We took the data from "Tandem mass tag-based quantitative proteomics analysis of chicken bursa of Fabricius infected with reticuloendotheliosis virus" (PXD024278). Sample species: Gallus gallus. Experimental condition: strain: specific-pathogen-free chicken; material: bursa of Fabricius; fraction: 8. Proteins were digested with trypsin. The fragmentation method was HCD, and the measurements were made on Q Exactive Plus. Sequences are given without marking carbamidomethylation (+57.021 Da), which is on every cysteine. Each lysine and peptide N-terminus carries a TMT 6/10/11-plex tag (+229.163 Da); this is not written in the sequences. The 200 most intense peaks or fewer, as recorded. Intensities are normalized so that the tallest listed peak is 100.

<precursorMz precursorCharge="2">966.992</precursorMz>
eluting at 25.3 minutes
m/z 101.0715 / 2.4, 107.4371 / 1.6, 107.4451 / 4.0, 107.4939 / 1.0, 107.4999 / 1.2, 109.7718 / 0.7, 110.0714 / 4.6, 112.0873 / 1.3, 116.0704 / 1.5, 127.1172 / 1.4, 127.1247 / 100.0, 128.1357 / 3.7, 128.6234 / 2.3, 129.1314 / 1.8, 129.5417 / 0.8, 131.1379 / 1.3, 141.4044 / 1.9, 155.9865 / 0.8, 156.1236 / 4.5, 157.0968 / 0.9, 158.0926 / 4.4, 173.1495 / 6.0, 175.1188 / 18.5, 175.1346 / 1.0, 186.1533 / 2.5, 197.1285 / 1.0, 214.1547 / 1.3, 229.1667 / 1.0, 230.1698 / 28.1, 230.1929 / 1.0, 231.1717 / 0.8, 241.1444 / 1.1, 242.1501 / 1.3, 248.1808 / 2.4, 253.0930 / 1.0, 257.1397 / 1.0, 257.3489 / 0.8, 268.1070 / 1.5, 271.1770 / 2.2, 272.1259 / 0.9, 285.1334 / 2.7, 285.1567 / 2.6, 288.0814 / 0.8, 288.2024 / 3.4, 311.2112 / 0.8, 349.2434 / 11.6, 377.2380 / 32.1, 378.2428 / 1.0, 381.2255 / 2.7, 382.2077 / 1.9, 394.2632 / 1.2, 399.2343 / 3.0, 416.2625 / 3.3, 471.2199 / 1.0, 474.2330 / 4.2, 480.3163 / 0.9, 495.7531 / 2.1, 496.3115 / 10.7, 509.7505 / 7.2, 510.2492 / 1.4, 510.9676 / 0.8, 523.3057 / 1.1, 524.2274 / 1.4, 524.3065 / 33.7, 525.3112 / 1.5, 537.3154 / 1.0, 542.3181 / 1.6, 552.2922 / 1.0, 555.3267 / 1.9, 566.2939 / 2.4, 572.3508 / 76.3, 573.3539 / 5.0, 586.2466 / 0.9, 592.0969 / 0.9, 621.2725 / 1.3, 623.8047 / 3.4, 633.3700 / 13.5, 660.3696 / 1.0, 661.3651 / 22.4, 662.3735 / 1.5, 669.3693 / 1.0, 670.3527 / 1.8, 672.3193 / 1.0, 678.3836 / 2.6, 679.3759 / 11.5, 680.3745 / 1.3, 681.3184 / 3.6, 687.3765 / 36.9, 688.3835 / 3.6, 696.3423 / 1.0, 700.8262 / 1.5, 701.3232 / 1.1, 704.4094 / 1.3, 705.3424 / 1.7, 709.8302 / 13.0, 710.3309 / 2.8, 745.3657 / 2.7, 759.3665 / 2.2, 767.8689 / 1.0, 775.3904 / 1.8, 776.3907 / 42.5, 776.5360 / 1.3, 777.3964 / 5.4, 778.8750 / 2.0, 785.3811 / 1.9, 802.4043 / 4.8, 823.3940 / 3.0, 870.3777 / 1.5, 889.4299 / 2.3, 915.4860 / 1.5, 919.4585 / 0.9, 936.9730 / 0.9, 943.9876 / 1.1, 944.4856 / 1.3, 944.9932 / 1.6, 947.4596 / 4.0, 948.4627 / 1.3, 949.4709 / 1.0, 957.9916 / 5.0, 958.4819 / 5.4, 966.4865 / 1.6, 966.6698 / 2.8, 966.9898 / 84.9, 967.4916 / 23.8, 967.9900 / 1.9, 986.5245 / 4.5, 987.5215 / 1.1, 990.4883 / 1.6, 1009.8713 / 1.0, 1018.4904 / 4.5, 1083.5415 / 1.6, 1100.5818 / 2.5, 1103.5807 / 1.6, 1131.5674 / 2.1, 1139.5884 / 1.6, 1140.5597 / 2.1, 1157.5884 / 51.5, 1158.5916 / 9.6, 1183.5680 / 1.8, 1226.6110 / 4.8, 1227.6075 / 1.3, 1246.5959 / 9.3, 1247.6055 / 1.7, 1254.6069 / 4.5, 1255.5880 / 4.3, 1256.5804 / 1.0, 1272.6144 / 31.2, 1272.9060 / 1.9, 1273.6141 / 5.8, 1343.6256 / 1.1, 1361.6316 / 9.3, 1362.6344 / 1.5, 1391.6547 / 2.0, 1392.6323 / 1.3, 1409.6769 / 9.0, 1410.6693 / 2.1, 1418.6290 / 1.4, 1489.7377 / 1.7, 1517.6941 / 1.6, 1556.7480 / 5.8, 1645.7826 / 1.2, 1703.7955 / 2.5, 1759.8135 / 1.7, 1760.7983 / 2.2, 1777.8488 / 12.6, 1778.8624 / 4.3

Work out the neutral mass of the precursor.
Taking the proton mass 1.00728 off the m/z and then multiplying by 2 gives 1931.969 Da.

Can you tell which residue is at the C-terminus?
R = arginine.

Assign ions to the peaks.
175.12 y1, 288.20 y2, 416.26 y3, 572.35 y5, 687.38 y6, 802.40 y7, 915.49 y8, 986.52 y9, 1157.59 y11, 1272.61 y12, 1409.68 y13, 705.34 y13 2+, 1556.75 y14, 778.88 y14 2+, 377.24 b1, 524.31 b2, 661.37 b3, 776.39 b4, 947.46 b6, 1018.49 b7, 509.75 b7 2+, 1131.57 b8, 566.29 b8 2+, 1246.60 b9, 623.80 b9 2+, 1361.63 b10, 681.32 b10 2+, 709.83 b11 2+, 759.37 b12 2+, 1645.78 b13, 823.39 b13 2+, 158.09 y1-NH3, 271.18 y2-NH3, 399.23 y3-NH3, 555.33 y5-NH3, 669.37 y6-H2O, 670.35 y6-NH3, 785.38 y7-NH3, 1083.54 y10-NH3, 1139.59 y11-H2O, 1140.56 y11-NH3, 1254.61 y12-H2O, 1255.59 y12-NH3, 1391.65 y13-H2O, 696.34 y13-H2O 2+, 1343.63 b10-H2O, 672.32 b10-H2O 2+, 700.83 b11-H2O 2+, 349.24 a1, 496.31 a2, 633.37 a3, 919.46 a6, 1103.58 a8, 957.99 p-H2O 2+, 966.99 p 2+, 157.10 GV internal, 214.15 QI-CO internal, 242.15 QI internal, 253.09 HN(deam) internal, 257.14 FH-CO internal, 272.13 DGV internal, 285.13 FH internal, 285.16 GVQ internal, 288.08 DDG internal, 101.07 Imm-Q, 110.07 Imm-H, 112.09 Imm-R-NH3, 230.17 tag ion, 127.12 reporter ion, 128.14 reporter ion, 129.13 reporter ion, 131.14 reporter ion, 231.17 tag ion 13C, 378.24 b1 13C, 510.25 b7 2+ 13C, 525.31 b2 13C, 573.35 y5 13C, 662.37 b3 13C, 688.38 y6 13C, 701.32 b11-H2O 2+ 13C, 710.33 b11 2+ 13C, 777.40 b4 13C, 948.46 b6 13C, 949.47 b6 13C2, 967.49 p 2+ 13C, 967.99 p 2+ 13C2, 987.52 y9 13C, 1158.59 y11 13C, 1247.61 b9 13C, 1256.58 y12-NH3 13C, 1273.61 y12 13C, 1362.63 b10 13C, 1410.67 y13 13C

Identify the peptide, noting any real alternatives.
  FFHN(deam)GNAIDDGVQIR, 0.99